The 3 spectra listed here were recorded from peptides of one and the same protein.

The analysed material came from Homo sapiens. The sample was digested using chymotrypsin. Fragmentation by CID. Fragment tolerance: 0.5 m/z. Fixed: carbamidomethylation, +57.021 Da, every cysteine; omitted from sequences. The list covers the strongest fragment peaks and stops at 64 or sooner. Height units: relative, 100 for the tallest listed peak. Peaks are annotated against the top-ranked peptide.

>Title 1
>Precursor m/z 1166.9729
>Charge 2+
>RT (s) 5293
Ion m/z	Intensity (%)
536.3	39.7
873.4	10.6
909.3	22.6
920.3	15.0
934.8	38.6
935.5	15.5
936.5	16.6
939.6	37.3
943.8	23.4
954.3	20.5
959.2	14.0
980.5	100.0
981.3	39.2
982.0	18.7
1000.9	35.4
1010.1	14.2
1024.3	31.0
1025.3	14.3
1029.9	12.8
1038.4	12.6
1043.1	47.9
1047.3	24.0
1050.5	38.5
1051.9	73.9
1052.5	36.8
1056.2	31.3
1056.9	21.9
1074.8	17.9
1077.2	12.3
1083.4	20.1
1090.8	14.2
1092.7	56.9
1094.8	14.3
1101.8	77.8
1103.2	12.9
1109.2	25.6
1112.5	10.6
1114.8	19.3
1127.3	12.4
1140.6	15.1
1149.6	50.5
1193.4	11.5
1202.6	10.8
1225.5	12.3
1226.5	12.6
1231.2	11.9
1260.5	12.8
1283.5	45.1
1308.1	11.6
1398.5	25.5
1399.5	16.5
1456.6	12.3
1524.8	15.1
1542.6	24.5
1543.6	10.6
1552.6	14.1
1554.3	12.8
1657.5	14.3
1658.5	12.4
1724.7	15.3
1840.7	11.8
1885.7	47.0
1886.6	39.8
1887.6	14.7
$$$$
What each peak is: y9 (935.5); y10 +D (1050.5); y11 +V (1149.6); y14 +KDC (1552.6); y16 +GD (1724.7); y17++ +D (920.3); b8 (909.3); b9 +D (1024.3); b11 +CV (1283.5); b12 +D (1398.5); b14 +GS (1542.6); b15 +D (1657.5); b17 +EV (1885.7); b19++ +GC (1051.9); b9 iso1 (1025.3); b12 iso1 (1399.5); b14 iso1 (1543.6); b15 iso1 (1658.5); b17 iso1 (1886.6)
Top hit: SFVCDGDKDCVDGSDEVGCVL
P(correct): 99%
Runners-up: n/a

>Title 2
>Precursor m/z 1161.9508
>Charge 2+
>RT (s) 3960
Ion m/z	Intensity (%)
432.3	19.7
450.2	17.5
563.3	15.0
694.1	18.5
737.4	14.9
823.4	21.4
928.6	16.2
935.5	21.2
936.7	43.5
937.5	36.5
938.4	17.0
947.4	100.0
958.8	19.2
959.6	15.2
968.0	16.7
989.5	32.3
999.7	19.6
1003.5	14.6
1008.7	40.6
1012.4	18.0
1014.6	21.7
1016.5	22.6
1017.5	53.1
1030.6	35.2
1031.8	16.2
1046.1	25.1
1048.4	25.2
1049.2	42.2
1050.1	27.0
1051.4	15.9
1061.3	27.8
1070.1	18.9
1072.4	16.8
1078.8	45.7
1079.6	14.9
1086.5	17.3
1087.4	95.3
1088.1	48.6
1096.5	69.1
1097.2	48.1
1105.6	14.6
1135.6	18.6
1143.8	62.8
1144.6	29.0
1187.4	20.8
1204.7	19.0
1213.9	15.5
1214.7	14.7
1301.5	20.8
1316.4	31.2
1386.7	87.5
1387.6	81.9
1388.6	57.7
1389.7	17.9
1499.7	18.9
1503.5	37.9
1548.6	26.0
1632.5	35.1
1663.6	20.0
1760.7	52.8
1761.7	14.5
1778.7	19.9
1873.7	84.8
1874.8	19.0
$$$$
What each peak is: y4 (450.2); y5 +L (563.3); y12 (1388.6); y13 +C (1548.6); y14 +D (1663.6); y15 +D (1778.7); y17++ +GV (968.0); y19++ +CD (1105.6); b9 (1072.4); b10 +D (1187.4); b11 +N (1301.5); b13 +SD (1503.5); b14 +E (1632.5); b15 +Q (1760.7); b16 +L (1873.7); b17++ +C (1017.5); b18++ +G (1046.1); y4-H2O (432.3); y14-H2O++ (823.4); y18-H2O++ (1016.5); y8 or b8 (935.5); b19++ or y19-H2O++ (1096.5); y12 iso1 (1389.7); b15 iso1 (1761.7); b16 iso1 (1874.8)
Top hit: LCDGVDDCHDNSDEQLCGTL
P(correct): 99%
Runners-up: n/a

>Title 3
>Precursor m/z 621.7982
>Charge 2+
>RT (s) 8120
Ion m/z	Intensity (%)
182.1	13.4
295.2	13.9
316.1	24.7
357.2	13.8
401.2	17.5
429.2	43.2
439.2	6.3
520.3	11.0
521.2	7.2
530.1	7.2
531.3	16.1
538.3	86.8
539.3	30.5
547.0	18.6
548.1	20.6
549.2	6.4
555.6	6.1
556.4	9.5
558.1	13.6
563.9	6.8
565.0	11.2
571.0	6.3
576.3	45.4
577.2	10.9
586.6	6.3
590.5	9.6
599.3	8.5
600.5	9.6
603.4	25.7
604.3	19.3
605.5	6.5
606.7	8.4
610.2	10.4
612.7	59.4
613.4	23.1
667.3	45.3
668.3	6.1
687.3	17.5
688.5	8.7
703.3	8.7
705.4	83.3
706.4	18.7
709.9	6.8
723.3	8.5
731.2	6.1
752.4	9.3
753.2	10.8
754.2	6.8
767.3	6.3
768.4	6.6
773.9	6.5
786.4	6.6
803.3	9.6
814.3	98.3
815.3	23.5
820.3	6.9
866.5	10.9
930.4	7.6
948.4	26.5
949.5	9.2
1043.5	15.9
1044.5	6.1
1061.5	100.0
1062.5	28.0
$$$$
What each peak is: y1 +Y (182.1); y2 +L (295.2); y4 +DQ (538.3); y5 +E (667.3); y6 +F (814.3); b3 +SLD (316.1); b4 +I (429.2); b5 +F (576.3); b6 +E (705.4); b7 +D (820.3); b8 +Q (948.4); b9 +L (1061.5); y4-H2O (520.3); b6-H2O (687.3); b8-H2O (930.4); b9-H2O (1043.5); a4 (401.2); precursor-H2O++ (612.7); y4 iso1 (539.3); b5 iso1 (577.2); y5 iso1 (668.3); b6-H2O iso1 (688.5); b6 iso1 (706.4); y6 iso1 (815.3); b8 iso1 (949.5); b9 iso1 (1062.5)
Top hit: SLDIFEDQLY
P(correct): 99%
Runners-up: n/a

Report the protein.
Low-density lipoprotein receptor-related protein 2 (LRP2, P98164).